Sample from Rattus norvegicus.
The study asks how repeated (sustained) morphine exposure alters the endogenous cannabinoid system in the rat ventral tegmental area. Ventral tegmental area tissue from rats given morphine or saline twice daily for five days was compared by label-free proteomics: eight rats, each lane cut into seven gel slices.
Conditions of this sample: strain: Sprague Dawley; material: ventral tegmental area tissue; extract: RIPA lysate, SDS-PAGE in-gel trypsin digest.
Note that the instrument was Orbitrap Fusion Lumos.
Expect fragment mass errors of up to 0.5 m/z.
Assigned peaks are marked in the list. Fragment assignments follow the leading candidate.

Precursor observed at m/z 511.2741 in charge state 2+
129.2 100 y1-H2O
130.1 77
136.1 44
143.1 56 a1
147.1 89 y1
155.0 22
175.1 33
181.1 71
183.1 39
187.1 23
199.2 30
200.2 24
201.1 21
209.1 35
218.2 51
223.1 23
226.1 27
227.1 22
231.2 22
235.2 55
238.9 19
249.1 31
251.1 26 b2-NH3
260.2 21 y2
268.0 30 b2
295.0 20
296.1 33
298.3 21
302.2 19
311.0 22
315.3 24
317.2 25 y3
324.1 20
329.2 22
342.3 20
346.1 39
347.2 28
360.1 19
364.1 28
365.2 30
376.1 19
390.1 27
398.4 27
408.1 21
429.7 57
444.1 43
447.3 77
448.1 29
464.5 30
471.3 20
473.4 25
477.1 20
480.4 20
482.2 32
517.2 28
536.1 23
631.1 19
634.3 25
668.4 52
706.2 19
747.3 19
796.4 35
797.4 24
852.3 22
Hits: {"(+42.01)-QPKKT(+79.97)GLK": "more likely than not", "QPKK(+42.01)T(+79.97)GLK": "less likely"}